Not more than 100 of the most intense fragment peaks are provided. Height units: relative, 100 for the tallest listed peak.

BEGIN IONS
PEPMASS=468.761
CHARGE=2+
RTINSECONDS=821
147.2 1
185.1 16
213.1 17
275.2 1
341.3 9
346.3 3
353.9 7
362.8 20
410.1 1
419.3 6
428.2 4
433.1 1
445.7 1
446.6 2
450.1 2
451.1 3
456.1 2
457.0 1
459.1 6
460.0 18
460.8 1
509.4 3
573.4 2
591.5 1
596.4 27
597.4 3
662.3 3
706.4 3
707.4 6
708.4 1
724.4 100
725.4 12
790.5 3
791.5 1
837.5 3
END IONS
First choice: VIQSYAQK
Confidence: 0.99
Other possibilities: -
Mods: none | Formula: C42H69N11O13 | Matched intensity: 92% | Backbone bonds with an ion: 7 of 7 | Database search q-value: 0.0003 | Precursor neutral mass: 935.507 Da | Residues whose order the peaks leave open: none
Ions assigned: 147.2: y1, 185.1: a2, 213.1: b2, 275.2: y2, 341.3: b3, 346.3: y3, 353.9: y6-H2O²⁺, 362.8: y6²⁺, 419.3: y7²⁺, 428.2: b4, 460.0: parent-H2O²⁺, 509.4: y4, 573.4: b5-H2O, 596.4: y5, 597.4: y5 13C, 662.3: b6, 706.4: y6-H2O, 707.4: y6-NH3, 708.4: y6-NH3 13C, 724.4: y6, 725.4: y6 13C, 790.5: b7, 791.5: b7 13C, 837.5: y7

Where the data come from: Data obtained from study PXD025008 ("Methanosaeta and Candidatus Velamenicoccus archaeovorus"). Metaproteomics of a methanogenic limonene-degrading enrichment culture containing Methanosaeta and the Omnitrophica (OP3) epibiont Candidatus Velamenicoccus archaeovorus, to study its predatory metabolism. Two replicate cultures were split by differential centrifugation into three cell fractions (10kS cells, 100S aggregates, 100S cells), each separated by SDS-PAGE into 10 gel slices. Experimental condition: run type: fraction series; organism: Methanosaeta and Candidatus Velamenicoccus archaeovorus (enrichment culture); material: cells; medium: methanogenic medium with limonene as carbon source; fraction: gel slice 10. Proteolytic enzyme: trypsin. These are CID spectra acquired on LTQ Orbitrap Velos. Low-resolution MS/MS; allow 0.5 m/z on fragment masses.